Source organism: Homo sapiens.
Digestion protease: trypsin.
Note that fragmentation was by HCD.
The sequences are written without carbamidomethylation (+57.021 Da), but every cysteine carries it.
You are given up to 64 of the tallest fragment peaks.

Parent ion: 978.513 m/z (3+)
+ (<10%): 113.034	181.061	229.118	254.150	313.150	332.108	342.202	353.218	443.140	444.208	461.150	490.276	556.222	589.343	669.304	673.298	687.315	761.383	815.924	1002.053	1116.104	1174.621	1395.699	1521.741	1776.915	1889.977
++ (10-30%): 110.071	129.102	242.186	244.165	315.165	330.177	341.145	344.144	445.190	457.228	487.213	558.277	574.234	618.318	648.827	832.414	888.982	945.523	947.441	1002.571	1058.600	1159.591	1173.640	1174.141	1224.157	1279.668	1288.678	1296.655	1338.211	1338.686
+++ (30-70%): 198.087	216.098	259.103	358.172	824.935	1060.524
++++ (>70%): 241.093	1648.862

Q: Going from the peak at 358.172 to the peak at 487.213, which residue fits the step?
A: The spacing of 129.041 matches glutamate (E), whose residue mass is 129.043.

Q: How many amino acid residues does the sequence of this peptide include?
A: It contains 26 residues.

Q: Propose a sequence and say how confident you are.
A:
* [Carbamyl]-SQVETDDLILKPGVVHVIDVDRGEEK | 0.99

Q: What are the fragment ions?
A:
- y5, 618.318
- y7, 832.414
- y8, 947.441
- y9, 1060.524
- y10, 1159.591
- y11, 1296.655
- y11 2+, 648.827
- y15, 1648.862
- y15 2+, 824.935
- y16 2+, 888.982
- y17 2+, 945.523
- y19 2+, 1058.600
- y21 2+, 1173.640
- y22 2+, 1224.157
- y23 2+, 1288.678
- y24 2+, 1338.211
- b2, 259.103
- b3, 358.172
- b4, 487.213
- y1-H2O, 129.102
- y4-H2O, 444.208
- y4-NH3, 445.190
- y15-H2O 2+, 815.924
- y23-H2O 2+, 1279.668
- b2-H2O, 241.093
- b3-NH3, 341.145
- a3, 330.177
- int(VE), 229.118
- int(LK), 242.186
- int(PGV), 254.150
- int(TDD), 332.108
- int(DLI), 342.202
- int(DDL), 344.144
- int(PGVV), 353.218
- int(DDLI), 457.228
- int(ETDD), 461.150
- int(PGVVH), 490.276
- int(PGVVHV), 589.343
- Imm-H, 110.071
- y21 2+ isotope, 1174.141

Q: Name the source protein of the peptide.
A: Aquaporin-4 (AQP4, P55087), residues 285 to 310.

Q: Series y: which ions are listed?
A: y5, y7, y8, y9, y10, y11, y15, y16, y17, y19, y21, y22, y23 and y24.

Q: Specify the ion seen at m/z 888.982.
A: It is y16 2+ at m/z 888.982: the last 16 residues (KPGVVHVIDVDRGEEK), charge 2+.